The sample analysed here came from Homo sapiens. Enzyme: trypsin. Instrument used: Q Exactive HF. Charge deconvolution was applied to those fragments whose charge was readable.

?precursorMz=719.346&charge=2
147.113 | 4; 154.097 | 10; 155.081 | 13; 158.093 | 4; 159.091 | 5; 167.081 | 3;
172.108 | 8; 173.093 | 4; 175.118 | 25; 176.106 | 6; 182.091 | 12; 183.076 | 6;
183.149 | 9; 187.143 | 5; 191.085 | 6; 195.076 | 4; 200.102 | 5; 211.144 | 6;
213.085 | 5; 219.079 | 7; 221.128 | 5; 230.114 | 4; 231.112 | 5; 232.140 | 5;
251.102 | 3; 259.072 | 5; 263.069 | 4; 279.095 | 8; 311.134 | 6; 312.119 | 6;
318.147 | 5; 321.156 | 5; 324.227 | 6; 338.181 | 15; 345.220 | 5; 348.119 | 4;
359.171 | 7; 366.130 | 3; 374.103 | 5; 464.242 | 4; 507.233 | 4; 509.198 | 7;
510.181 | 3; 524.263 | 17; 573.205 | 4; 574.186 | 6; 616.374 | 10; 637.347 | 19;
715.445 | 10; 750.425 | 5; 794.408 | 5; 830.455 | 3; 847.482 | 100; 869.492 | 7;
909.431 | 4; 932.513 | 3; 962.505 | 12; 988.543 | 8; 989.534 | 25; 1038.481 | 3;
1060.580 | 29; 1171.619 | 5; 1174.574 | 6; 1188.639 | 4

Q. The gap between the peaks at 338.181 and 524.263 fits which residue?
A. Taking the difference yields 186.082, in agreement with tryptophan (W), residue mass 186.079.

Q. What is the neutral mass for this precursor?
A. The value is 1436.677 Da, the product of (m/z − 1.00728) and 2.

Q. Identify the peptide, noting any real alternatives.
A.
- QAEM(ox)DPILWYR: 0.99

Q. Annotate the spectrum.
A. {"175.118": "y1", "338.181": "y2", "524.263": "y3", "637.347": "y4", "750.425": "y5", "847.482": "y6", "962.505": "y7", "200.102": "b2", "158.093": "y1-NH3", "321.156": "y2-NH3", "507.233": "y3-NH3", "830.455": "y6-NH3", "182.091": "b2-H2O", "183.076": "b2-NH3", "311.134": "b3-H2O", "312.119": "b3-NH3", "574.186": "b5-NH3", "172.108": "a2", "183.149": "int. PI-CO", "211.144": "int. PI", "213.085": "int. DP", "263.069": "int. M(ox)D", "324.227": "int. PIL", "348.119": "int. AEM(ox)", "159.091": "immonium W"}

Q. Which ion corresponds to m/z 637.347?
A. The ion at m/z 637.347 is y4, corresponding to the last 4 residues (LWYR), charge 1+.

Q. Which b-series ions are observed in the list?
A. b2.